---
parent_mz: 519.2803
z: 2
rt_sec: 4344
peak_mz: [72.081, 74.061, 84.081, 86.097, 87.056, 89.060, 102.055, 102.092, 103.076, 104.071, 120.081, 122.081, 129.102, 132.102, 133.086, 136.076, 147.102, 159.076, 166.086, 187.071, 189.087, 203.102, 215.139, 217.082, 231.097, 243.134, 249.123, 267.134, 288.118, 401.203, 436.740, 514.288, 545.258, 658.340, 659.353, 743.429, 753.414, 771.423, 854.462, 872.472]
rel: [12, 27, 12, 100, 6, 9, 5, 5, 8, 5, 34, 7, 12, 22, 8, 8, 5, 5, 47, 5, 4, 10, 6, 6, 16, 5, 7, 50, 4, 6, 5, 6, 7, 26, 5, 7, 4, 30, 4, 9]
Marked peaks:
| m/z | ion |
|---|---|
| 166.09 | y1 |
| 267.13 | y2 |
| 545.26 | b5 |
| 658.34 | b6 |
| 771.42 | b7 |
| 872.47 | b8 |
| 436.74 | b8++ |
| 249.12 | y2-H2O |
| 753.41 | b7-H2O |
| 854.46 | b8-H2O |
| 743.43 | a7 |
| 159.08 | int(TG) |
| 187.07 | int(GE) |
| 203.10 | int(ET-CO) |
| 215.14 | int(IT) |
| 231.10 | int(ET) |
| 243.13 | int(EL) |
| 288.12 | int(ETG) |
| 401.20 | int(TGEL) |
| 74.06 | imm(T) |
| 84.08 | imm(K-NH3) |
| 86.10 | imm(L/I) |
| 102.06 | imm(E) |
| 120.08 | imm(F) |
Possible peptides:
  KETGELITF	98%
Modified residues: none
Calculated monoisotopic mass: 1036.5441 Da
Protein match: Arginine-glutamic acid dipeptide repeats protein (RERE, Q9P2R6)
Measured neutral mass: 1036.546 Da
Order taken from the database: K1-E5

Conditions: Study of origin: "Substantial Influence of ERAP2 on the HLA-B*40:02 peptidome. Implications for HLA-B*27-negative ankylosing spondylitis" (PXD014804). Organism: Homo sapiens. Sample details: strain: HMy2.C1R transfected with HLA-B*40:02; material: B lymphoblastoid cells; extract: HLA class I-bound peptides (W6/32 immunoaffinity, acid elution). Prep note: protease digestion skipped. The spectra come from Q Exactive, and fragmentation was by HCD.